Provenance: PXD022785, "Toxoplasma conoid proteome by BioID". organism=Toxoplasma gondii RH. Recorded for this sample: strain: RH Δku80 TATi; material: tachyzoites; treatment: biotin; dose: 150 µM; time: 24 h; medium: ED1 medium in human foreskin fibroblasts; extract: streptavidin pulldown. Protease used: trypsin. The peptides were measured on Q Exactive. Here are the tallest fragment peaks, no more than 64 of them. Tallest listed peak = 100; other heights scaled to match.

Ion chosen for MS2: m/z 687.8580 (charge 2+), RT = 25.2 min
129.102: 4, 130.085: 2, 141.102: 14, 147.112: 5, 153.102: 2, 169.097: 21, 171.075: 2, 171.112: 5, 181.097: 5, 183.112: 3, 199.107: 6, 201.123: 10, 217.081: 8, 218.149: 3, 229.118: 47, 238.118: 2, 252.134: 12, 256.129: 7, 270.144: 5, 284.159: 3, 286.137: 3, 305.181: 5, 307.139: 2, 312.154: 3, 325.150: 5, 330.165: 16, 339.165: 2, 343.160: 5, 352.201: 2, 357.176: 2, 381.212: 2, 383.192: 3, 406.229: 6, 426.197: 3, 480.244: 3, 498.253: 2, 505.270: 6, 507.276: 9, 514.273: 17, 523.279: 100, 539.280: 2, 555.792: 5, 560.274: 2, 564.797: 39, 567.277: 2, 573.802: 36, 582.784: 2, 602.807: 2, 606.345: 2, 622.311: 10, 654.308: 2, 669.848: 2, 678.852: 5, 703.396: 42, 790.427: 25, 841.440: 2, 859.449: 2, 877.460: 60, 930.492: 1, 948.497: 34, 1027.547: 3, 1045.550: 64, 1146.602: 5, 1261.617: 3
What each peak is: 147.112 y1, 218.149 y2, 305.181 y3, 406.229 y4, 507.276 y5, 606.345 y6, 703.396 y7, 352.201 y7²⁺, 790.427 y8, 877.460 y9, 948.497 y10, 1045.550 y11, 523.279 y11²⁺, 1146.602 y12, 573.802 y12²⁺, 1261.617 y13, 229.118 b2, 330.165 b3, 498.253 b5, 129.102 y1-H2O, 130.085 y1-NH3, 859.449 y9-H2O, 930.492 y10-H2O, 1027.547 y11-H2O, 514.273 y11-H2O²⁺, 564.797 y12-H2O²⁺, 622.311 y13-H2O²⁺, 312.154 b3-H2O, 480.244 b5-H2O, 567.277 b6-H2O, 654.308 b7-H2O, 201.123 a2, 678.852 precursor-H2O²⁺, 141.102 PA-CO internal, 169.097 PA internal, 171.112 TP-CO internal, 181.097 TP-H2O internal, 199.107 TP internal, 217.081 DT internal, 238.118 PAS-H2O internal, 252.134 TPA-H2O internal, 256.129 PAS internal, 270.144 TPA internal, 284.159 SPV internal, 343.160 PASS internal, 357.176 TPAS internal, 539.280 PASSPV internal
Proposed peptide: LDTPASSPVTTSAK
Confidence: near certain, 99%
Alternative assignments: none
Modifications: none
Monoisotopic mass: 1373.7038 Da
Precursor error: -1.7 ppm